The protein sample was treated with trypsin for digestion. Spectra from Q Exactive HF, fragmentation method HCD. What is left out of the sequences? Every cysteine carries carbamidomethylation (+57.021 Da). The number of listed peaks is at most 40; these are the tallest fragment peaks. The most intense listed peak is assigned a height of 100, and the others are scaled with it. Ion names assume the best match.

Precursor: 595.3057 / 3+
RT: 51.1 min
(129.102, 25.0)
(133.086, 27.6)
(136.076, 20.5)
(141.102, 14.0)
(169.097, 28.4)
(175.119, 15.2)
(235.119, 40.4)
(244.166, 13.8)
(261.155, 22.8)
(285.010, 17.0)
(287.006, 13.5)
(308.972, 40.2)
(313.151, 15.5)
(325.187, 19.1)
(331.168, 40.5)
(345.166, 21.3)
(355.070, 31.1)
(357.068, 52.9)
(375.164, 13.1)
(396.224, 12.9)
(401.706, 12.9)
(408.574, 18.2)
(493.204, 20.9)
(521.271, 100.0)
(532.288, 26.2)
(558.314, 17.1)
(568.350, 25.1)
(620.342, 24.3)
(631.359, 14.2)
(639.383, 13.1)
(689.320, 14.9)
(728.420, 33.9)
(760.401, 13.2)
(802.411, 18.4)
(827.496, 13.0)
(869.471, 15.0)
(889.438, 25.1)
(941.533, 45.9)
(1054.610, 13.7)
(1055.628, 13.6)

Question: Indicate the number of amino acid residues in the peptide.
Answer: It contains 15 residues.

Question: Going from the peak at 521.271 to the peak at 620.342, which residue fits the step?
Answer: Difference 99.071, in line with valine (V) (residue mass 99.068).

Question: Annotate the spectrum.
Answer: y2 +NK (261.155), y4 +PY (521.271), y5 +V (620.342), b2 +PH (235.119), b5 +SPI (532.288), b6 +V (631.359), b7 +E (760.401), b8 +E (889.438), y1-H2O (129.102), QVP internal (325.187), PYN internal (375.164), imm Y (136.076)

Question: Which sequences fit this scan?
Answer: PHSPIVEEFQVPYNK
Match probability: 99%

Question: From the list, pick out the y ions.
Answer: y2, y4 and y5.

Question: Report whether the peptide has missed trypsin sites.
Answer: Zero missed sites.